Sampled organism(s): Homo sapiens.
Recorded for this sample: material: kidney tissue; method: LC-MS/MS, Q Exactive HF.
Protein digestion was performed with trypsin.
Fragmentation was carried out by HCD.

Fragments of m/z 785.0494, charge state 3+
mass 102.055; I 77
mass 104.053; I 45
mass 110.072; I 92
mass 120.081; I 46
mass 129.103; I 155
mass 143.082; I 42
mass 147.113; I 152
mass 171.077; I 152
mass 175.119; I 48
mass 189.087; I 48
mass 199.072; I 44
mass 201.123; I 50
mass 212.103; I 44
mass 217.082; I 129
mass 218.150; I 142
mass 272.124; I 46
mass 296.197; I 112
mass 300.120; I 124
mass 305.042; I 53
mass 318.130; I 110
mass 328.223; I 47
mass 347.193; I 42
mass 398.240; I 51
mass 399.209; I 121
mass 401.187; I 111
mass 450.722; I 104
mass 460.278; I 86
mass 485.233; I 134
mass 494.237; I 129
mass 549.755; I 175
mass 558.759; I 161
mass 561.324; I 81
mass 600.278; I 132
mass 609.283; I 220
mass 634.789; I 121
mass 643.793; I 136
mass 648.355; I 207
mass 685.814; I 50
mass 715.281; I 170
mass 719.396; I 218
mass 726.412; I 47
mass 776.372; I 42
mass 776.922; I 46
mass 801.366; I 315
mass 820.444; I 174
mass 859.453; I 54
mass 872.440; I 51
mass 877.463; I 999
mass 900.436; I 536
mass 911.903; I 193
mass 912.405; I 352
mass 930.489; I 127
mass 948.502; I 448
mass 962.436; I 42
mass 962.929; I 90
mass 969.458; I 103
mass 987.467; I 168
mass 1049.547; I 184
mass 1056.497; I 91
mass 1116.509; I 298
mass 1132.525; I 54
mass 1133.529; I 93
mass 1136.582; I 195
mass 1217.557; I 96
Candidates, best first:
1. NQRPSSMVSETSTAGTASTLEAK (99%)
Modified residues: none | Chemical formula: C94H161N29O39S | Share of listed intensity explained: 79% | Bond coverage: 17 of 22 | From protein: Pleckstrin homology domain-containing family A member 7 (PLEKHA7, Q6IQ23) | Residues: 113-135 | Species: Homo sapiens | Neutral mass: 2352.126 Da
Explained peaks: 147.113: y1; 218.150: y2; 347.193: y3; 460.278: y4; 561.324: y5; 648.355: y6; 719.396: y7; 820.444: y8; 877.463: y9; 948.502: y10; 1049.547: y11; 1136.582: y12; 399.209: b3; 801.366: b7; 401.187: b7²⁺; 900.436: b8; 450.722: b8²⁺; 987.467: b9; 494.237: b9²⁺; 1116.509: b10; 558.759: b10²⁺; 1217.557: b11; 609.283: b11²⁺; 129.103: y1-H2O; 201.123: y2-NH3; 859.453: y9-H2O; 930.489: y10-H2O; 969.458: b9-H2O; 485.233: b9-H2O²⁺; 549.755: b10-H2O²⁺; 600.278: b11-H2O²⁺; 643.793: b12-H2O²⁺; 872.440: a8; 171.077: internal TS-H2O; 189.087: internal TS; 199.072: internal SE-H2O; 217.082: internal SE; 272.124: internal PSS; 300.120: internal SET-H2O; 318.130: internal SET; 102.055: immonium E; 104.053: immonium M